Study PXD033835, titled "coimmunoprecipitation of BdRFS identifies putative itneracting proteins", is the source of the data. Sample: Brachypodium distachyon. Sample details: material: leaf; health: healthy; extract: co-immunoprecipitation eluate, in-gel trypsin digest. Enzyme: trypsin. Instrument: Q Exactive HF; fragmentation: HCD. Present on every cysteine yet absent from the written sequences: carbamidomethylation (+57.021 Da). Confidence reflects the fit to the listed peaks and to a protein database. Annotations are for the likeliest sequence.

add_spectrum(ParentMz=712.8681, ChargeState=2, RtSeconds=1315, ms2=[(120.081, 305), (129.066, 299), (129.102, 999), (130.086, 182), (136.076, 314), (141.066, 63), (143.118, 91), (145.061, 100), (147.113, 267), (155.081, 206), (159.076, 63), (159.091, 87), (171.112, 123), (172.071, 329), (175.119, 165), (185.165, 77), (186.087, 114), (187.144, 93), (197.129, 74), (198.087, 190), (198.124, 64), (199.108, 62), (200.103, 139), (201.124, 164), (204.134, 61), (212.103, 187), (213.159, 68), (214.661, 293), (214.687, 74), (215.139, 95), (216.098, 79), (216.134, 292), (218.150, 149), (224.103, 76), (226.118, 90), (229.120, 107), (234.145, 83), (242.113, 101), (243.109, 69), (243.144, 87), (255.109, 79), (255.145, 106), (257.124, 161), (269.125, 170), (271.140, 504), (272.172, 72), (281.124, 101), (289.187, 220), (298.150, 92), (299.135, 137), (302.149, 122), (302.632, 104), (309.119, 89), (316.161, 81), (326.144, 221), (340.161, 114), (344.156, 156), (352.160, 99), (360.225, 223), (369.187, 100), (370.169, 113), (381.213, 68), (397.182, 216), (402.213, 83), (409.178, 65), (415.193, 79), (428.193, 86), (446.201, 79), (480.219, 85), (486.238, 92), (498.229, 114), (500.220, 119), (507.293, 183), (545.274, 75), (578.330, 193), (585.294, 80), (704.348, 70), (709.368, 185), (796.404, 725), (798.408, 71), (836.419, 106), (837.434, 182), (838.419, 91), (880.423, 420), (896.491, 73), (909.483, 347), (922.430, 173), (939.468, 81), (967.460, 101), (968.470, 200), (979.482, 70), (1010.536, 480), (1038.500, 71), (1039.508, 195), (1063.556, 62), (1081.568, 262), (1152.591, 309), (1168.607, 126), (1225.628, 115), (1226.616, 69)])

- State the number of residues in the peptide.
  Its length is 16 residues.

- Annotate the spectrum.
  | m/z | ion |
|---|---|
| 120.08 | imm F |
| 129.07 | b2+ |
| 129.10 | y1-H2O+ |
| 130.09 | y1-NH3+ |
| 147.11 | y1+ |
| 186.09 | GAG internal |
| 198.09 | AGS-H2O internal |
| 200.10 | b3+ |
| 201.12 | y2-NH3+ |
| 216.10 | AGS internal |
| 218.15 | y2+ |
| 257.12 | b4+ |
| 289.19 | y3+ |
| 316.16 | a5+ |
| 326.14 | b5-H2O+ |
| 344.16 | b5+ |
| 360.23 | y4+ |
| 397.18 | b6-H2O+ |
| 415.19 | b6+ |
| 498.23 | b7-H2O+ |
| 507.29 | y5+ |
| 578.33 | y6+ |
| 704.35 | p-NH3++ |
| 709.37 | y7+ |
| 796.40 | y8+ |
| 909.48 | y9+ |
| 1010.54 | y10+ |
| 1063.56 | y11-H2O+ |
| 1081.57 | y11+ |
| 1168.61 | y12+ |
| 1225.63 | y13+ |

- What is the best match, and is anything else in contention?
  * AGAGSATLSMAFAAAK [near certain]

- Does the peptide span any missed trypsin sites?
  No missed sites.